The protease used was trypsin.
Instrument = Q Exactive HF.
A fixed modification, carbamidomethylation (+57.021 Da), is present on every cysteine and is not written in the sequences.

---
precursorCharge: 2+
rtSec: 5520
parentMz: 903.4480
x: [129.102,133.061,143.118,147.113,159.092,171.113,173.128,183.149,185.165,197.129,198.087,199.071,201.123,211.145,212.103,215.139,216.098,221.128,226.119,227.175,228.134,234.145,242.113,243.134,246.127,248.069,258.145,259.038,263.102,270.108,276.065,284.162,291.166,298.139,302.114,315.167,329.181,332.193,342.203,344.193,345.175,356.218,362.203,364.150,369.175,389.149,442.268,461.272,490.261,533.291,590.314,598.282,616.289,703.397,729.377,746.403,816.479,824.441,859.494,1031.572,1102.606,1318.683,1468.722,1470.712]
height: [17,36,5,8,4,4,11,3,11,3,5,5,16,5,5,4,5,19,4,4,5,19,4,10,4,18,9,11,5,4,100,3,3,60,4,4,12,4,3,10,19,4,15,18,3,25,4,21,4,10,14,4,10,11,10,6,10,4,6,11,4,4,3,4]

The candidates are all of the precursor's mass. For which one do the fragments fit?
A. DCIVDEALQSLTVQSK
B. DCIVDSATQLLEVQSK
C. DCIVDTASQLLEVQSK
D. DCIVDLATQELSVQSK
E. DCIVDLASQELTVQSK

C; DCIVDTASQLLEVQSK.

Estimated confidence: 99%
Marked peaks:
* 129.10 = y1-H2O
* 147.11 = y1
* 198.09 = internal-SQ-H2O
* 215.14 = internal-LE-CO
* 216.10 = internal-SQ
* 227.18 = internal-LL
* 228.13 = internal-VQ
* 234.15 = y2
* 243.13 = internal-LE
* 248.07 = a2
* 276.07 = b2
* 315.17 = internal-VQS
* 329.18 = internal-SQL
* 342.20 = internal-LEV
* 344.19 = y3-H2O
* 345.18 = y3-NH3
* 356.22 = internal-LLE
* 362.20 = y3
* 389.15 = b3
* 442.27 = internal-SQLL
* 461.27 = y4
* 590.31 = y5
* 703.40 = y6
* 816.48 = y7
* 1031.57 = y9
* 1102.61 = y10
* 1318.68 = y12